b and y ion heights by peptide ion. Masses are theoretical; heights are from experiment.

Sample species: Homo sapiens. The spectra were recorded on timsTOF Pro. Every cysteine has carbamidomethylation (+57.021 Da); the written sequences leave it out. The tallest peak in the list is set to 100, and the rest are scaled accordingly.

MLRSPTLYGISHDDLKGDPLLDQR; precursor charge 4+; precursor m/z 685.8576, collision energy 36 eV
303.178 100.0 [y2]
371.216 75.0 [y6++]
510.271 30.5 [b9++]
644.373 59.4 [y5]
686.365 63.3 [b6]
741.425 63.3 [y6]
761.386 57.8 [y13++]
793.885 81.2 [b14++]
799.449 87.5 [b7]
850.427 25.0 [b15++]
856.452 58.6 [y7]
889.955 15.6 [y16++]
913.474 31.2 [y8]
914.475 67.2 [b16++]
942.985 19.5 [b17++]
971.487 19.5 [y17++]
1000.499 53.1 [b18++]
1019.534 15.6 [b9]
1041.569 39.1 [y9]
1608.798 7.0 [y14]

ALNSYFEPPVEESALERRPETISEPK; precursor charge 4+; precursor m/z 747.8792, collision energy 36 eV
244.166 78.5 [y2]
386.203 80.4 [b4]
606.838 81.3 [y10++]
803.415 100.0 [y7]
935.979 68.2 [y16++]
1082.566 8.4 [y19++]
1147.087 81.3 [y20++]

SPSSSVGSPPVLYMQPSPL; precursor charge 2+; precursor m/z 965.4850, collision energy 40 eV
229.155 70.5 [y2]
413.239 60.0 [y4]
541.298 100.0 [y5]
545.257 99.1 [b6]
672.339 85.2 [y6]
689.310 71.3 [b8]
835.402 8.7 [y7]
883.416 28.7 [b10]
948.486 55.7 [y8]
982.484 32.2 [b11]
1095.568 40.0 [b12]
1241.660 83.5 [y11]
1258.631 33.0 [b13]
1389.672 72.2 [b14]

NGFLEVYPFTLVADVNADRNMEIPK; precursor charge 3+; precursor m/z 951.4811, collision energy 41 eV
319.140 74.8 [b3]
432.224 64.2 [b4]
486.292 58.5 [y4]
561.267 74.0 [b5]
617.333 47.1 [y5]
643.830 74.8 [y11++]
660.335 65.0 [b6]
823.398 32.5 [b7]
887.477 56.1 [y7]
920.451 35.8 [b8]
966.996 39.8 [y17++]
1002.504 72.4 [y8]
1015.522 100.0 [y18++]
1097.054 29.3 [y19++]
1211.110 69.1 [y21++]
1267.652 40.6 [y22++]

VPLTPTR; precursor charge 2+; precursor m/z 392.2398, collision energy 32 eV
276.167 62.0 [y2]
373.219 43.3 [y3]
474.267 90.7 [y4]
587.351 100.0 [y5]
684.404 38.0 [y6]

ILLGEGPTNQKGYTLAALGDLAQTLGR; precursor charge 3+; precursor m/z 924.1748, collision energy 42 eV
227.175 41.5 [b2]
345.224 33.8 [y3]
446.272 16.7 [y4]
522.296 42.8 [y10++]
526.324 22.6 [b5]
557.814 18.5 [y11++]
574.331 13.2 [y5]
583.345 24.4 [b6]
645.368 36.2 [y6]
736.891 100.0 [b14++]
758.452 30.7 [y7]
793.433 40.8 [b15++]
810.441 26.5 [y16++]
828.951 19.2 [b16++]
864.470 13.2 [b17++]
873.479 24.0 [y8]
874.489 21.6 [y17++]
921.012 35.5 [b18++]
930.500 13.6 [y9]
1043.584 7.0 [y10]
1114.621 3.8 [y11]
1123.100 23.0 [y22++]
1187.622 38.0 [y23++]
1216.132 40.1 [y24++]
1399.790 13.9 [y14]

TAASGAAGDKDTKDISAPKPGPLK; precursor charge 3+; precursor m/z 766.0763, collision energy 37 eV
331.161 6.5 [b4]
447.774 100.0 [y9++]
511.324 56.8 [y5]
530.257 63.3 [b7]
639.419 30.2 [y6]
645.302 42.5 [b14++]
736.472 43.9 [y7]
797.962 86.3 [y15++]
807.509 52.5 [y8]
883.986 68.4 [y17++]
893.453 59.7 [b19++]
894.541 81.3 [y9]
919.505 58.3 [y18++]
945.427 16.6 [b11]
955.023 59.0 [y19++]
983.534 64.7 [y20++]
1007.625 48.2 [y10]
1027.050 60.4 [y21++]
1062.568 51.8 [y22++]
1122.652 60.4 [y11]

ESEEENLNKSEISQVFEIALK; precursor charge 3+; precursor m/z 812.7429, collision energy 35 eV
346.124 100.0 [b3]
573.361 53.5 [y5]
638.861 92.2 [y11++]
720.429 68.2 [y6]
745.336 69.0 [b13++]
809.366 73.6 [b14++]
819.497 43.4 [y7]
859.988 92.2 [y15++]
947.556 43.4 [y8]
996.955 70.6 [b17++]
1034.588 46.5 [y9]
1289.549 97.7 [b11]

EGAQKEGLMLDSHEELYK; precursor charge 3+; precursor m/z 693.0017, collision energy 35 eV
310.176 95.4 [y2]
453.222 20.2 [y7++]
552.303 76.1 [y4]
681.345 9.2 [y5]
698.830 97.3 [b13++]
700.326 100.0 [b7]
813.410 63.3 [b8]
818.404 31.2 [y6]
846.419 47.7 [y14++]
884.415 78.0 [b16++]
905.436 32.1 [y7]
1020.463 33.9 [y8]
1172.562 21.1 [b11]

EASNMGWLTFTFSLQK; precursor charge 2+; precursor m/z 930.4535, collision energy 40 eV
275.171 61.7 [y2]
388.255 52.5 [y3]
402.162 67.4 [b4]
475.287 51.8 [y4]
533.202 48.2 [b5]
622.356 42.6 [y5]
723.404 49.6 [y6]
776.303 40.4 [b7]
870.472 100.0 [y7]
889.387 44.0 [b8]
971.520 95.0 [y8]
990.435 36.2 [b9]
1084.604 90.8 [y9]
1270.683 28.4 [y10]
1327.704 41.1 [y11]
1458.745 30.5 [y12]